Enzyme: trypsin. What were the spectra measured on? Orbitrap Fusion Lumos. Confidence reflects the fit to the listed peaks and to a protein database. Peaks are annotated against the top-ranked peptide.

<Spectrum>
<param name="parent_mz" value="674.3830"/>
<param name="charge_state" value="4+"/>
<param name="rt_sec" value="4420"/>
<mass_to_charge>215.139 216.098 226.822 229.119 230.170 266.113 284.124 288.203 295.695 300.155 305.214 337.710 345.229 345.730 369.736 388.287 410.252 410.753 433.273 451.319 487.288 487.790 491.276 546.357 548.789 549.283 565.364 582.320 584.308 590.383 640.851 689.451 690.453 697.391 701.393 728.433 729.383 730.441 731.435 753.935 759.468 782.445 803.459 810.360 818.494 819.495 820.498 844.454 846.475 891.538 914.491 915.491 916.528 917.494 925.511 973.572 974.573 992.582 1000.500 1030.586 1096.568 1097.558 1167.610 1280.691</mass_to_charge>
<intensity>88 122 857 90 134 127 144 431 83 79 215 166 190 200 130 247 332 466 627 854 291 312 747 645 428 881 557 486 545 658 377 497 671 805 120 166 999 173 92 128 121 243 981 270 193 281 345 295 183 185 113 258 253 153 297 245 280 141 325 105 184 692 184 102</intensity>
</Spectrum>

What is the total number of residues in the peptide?
Number of residues: 19.

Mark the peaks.
| m/z | ion |
|---|---|
| 369.736 | y3++ +MK[TMTpro]R |
| 491.276 | y6++ +GAD |
| 1096.568 | y7 +N[Deamidated] |
| 548.789 | y7++ |
| 1167.610 | y8 +A |
| 584.308 | y8++ |
| 1280.691 | y9 +I |
| 640.851 | y9++ |
| 697.391 | y10++ +L |
| 753.935 | y11++ +I |
| 782.445 | y12++ +G |
| 433.273 | b1 +[TMTpro]-Q |
| 546.357 | b2 +I |
| 803.459 | b4 +QE |
| 1030.586 | b6 +IN |
| 300.155 | int. IAN[Deamidated] |
| 305.214 | cleaved tag |

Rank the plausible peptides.
[TMTpro]-QIQEINTGILIAN[Deamidated]GADMK[TMTpro]R (good)

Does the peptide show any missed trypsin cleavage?
The chain stayed uncut after K18, which makes 1.

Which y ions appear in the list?
y3, y6, y7, y8, y9, y10, y11 and y12.